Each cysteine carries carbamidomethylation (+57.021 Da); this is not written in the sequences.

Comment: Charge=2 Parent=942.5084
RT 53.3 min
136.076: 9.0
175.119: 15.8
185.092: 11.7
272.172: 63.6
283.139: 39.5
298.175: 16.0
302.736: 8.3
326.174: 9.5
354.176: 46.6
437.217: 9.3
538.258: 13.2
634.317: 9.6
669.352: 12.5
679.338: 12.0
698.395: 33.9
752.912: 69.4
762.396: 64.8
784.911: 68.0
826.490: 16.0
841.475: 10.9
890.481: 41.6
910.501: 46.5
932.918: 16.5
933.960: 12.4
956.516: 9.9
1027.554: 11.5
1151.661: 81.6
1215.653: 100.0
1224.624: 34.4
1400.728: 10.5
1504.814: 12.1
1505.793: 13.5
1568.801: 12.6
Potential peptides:
1) TTLPANAPIDKPPVFM[+15.9949]R [probable]
Mods: oxidation on M16 | Chemical formula: C85H138N22O24S | Calculated mass: 1882.9975 Da | Explained intensity: 67% | Bonds covered: 7 of 16 | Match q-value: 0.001 | Order not shown by the fragments: P4-A5, N6-A7, P8-D10, P12-M16
Identified fragments: 175.119 y1, 185.092 b2-H2O, 283.139 internal PAN, 298.175 b3-H2O, 354.176 internal PANA, 669.352 b7, 698.395 y6-CH4SO, 752.912 y14-CH4SO++, 762.396 y6, 784.911 y14++, 826.490 y7-CH4SO, 841.475 y15++, 890.481 y7, 910.501 precursor-CH4SO++, 1215.653 y10, 1400.728 y12, 1504.814 y14-CH4SO, 1568.801 y14

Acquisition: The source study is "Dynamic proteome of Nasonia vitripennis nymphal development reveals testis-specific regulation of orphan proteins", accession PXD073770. Origin (species): Nasonia vitripennis. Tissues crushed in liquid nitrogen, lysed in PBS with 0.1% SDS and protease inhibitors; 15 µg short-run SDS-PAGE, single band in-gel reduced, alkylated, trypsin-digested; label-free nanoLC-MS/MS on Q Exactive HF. Protease: trypsin. MS/MS acquired on Q Exactive HF.